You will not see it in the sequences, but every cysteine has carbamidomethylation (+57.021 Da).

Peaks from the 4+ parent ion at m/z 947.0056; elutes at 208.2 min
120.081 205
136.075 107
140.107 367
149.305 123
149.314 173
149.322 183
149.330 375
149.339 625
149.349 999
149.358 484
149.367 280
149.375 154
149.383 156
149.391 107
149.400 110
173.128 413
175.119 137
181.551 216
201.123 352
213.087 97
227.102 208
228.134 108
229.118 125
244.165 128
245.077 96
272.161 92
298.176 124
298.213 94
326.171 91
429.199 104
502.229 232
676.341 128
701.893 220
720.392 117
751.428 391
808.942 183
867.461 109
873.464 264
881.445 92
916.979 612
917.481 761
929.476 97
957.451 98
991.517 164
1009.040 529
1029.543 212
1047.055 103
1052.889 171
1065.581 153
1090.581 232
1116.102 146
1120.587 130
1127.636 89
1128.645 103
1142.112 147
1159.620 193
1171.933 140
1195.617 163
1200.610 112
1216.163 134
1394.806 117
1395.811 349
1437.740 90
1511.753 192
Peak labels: 175.119 y1 +R, 701.893 y13(2+), 751.428 y14(2+) +V, 808.942 y15(2+) +D, 873.464 y16(2+) +E, 916.979 y17(2+) +S, 1009.040 y18(2+) +K[Propionyl], 1065.581 y19(2+) +L, 1116.102 y20(2+) +T, 1159.620 y21(2+) +S, 1216.163 y22(2+) +L, 229.118 b2 +EV, 957.451 b9, 201.123 a2, 272.161 internal LTG, 136.075 imm(Y), 917.481 y17(2+) M+1
Likeliest peptide: EVLTGNDEVIGQVLSTLK[Propionyl]SEDVPYTAALTAVRPSR (40%)
Measured neutral mass: 3783.993 Da

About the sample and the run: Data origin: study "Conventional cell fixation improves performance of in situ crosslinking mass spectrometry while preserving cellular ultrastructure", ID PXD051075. Organisms in this study: Escherichia coli and Homo sapiens. The sample: strain: A549; material: cells; treatment: 4% formaldehyde fixation; dose: 1 mM labeling reagent; time: 30 min labeling; medium: Ham's F-12K with 10% FBS. The proteins were cleaved with trypsin. Instrument: Orbitrap Eclipse; fragmentation: HCD.